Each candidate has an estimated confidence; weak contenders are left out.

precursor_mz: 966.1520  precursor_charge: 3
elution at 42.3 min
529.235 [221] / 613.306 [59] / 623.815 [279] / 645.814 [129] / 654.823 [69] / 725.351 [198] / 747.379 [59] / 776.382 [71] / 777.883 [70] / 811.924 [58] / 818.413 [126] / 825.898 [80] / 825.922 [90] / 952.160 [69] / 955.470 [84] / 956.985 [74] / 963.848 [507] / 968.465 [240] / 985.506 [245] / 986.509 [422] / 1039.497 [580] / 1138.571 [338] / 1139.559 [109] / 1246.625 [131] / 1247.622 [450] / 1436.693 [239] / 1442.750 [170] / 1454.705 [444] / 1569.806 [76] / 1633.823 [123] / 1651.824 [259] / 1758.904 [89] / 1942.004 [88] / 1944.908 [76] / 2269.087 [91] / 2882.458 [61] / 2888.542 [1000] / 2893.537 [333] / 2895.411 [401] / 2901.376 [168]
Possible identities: {"RDDAAPVGWAVSTQPVPYPAAVAAMEAR": "90%"}
Modifications: none
Theoretical neutral mass: 2895.4338 Da
Precursor mass error: +0.1 ppm
Matched intensity: 47%
Cleavages seen: 12 of 27
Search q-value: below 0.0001
Species: Caulobacter vibrioides
Order taken from the database: R1-A5, P6-V7, G8-W9, T13-Q14, P17-Y18, P19-A20, V22-R28
Peaks accounted for:
529.235 [221] <b(5)> / 613.306 [59] <b(12)(2+)> / 623.815 [279] <y(12)(2+)> / 645.814 [129] <?> / 654.823 [69] <b(13)-18(2+)> / 725.351 [198] <b(7)> / 747.379 [59] <y(7)> / 776.382 [71] <b(15)(2+)> / 777.883 [70] <?> / 811.924 [58] <?> / 818.413 [126] <y(8)> / 825.898 [80] <?> / 825.922 [90] <b(16)(2+)> / 952.160 [69] <?> / 955.470 [84] <?> / 956.985 [74] <?> / 963.848 [507] <?> / 968.465 [240] <b(9)> / 985.506 [245] <?> / 986.509 [422] <y(10)> / 1039.497 [580] <b(10)> / 1138.571 [338] <b(11)> / 1139.559 [109] <?> / 1246.625 [131] <y(12)> / 1247.622 [450] <?> / 1436.693 [239] <b(14)-18> / 1442.750 [170] <y(14)> / 1454.705 [444] <b(14)> / 1569.806 [76] <?> / 1633.823 [123] <b(16)-17> / 1651.824 [259] <?> / 1758.904 [89] <y(17)> / 1942.004 [88] <?> / 1944.908 [76] <?> / 2269.087 [91] <?> / 2882.458 [61] <?> / 2888.542 [1000] <?> / 2893.537 [333] <?> / 2895.411 [401] <?> / 2901.376 [168] <?>

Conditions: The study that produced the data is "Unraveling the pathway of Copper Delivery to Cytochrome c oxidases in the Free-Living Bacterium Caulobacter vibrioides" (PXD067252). Biological source: Caulobacter vibrioides NA1000. Sample details: strain: NA1000; material: whole cells. For digestion, trypsin was used. MS used: timsTOF Pro.